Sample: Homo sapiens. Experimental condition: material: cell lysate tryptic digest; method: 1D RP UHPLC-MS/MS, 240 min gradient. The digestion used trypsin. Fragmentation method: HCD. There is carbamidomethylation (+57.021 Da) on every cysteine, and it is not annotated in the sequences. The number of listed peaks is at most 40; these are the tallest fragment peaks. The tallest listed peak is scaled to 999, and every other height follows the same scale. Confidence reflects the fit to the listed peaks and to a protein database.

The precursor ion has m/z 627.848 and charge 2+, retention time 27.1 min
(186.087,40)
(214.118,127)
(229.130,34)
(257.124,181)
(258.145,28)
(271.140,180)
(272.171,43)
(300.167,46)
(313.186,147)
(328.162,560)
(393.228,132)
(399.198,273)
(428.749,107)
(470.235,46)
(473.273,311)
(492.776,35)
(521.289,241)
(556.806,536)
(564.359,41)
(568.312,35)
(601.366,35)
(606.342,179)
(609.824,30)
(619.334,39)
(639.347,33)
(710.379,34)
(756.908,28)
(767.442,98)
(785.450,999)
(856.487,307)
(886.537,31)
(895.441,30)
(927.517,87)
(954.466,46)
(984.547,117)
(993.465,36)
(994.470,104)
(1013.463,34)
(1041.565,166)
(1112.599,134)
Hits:
1. [Carbamyl]-VAGGAAPSKPASAK: very high
Modified residues: carbamylation on the N-terminus; Calculated mass: 1253.6728 Da; Cleavages seen: 8 of 13; From protein: Nucleolar and coiled-body phosphoprotein 1 (NOLC1, Q14978); Neutral mass: 1253.681 Da; Stretches of unproven order: P7-S8, P10-K14
Fragment assignments: int. AGG = 186.087, b2 = 214.118, int. AGGA = 257.124, b3 = 271.140, a4 = 300.167, int. PSK = 313.186, b4 = 328.162, y8^2+ = 393.228, b5 = 399.198, y9^2+ = 428.749, b6 = 470.235, y5 = 473.273, y11^2+ = 492.776, y12^2+ = 521.289, y13^2+ = 556.806, int. PSKPAS = 568.312, y6 = 601.366, precursor-17^2+ = 619.334, y8-18 = 767.442, y8 = 785.450, y9 = 856.487, y10 = 927.517, y11 = 984.547, y12 = 1041.565, y13 = 1112.599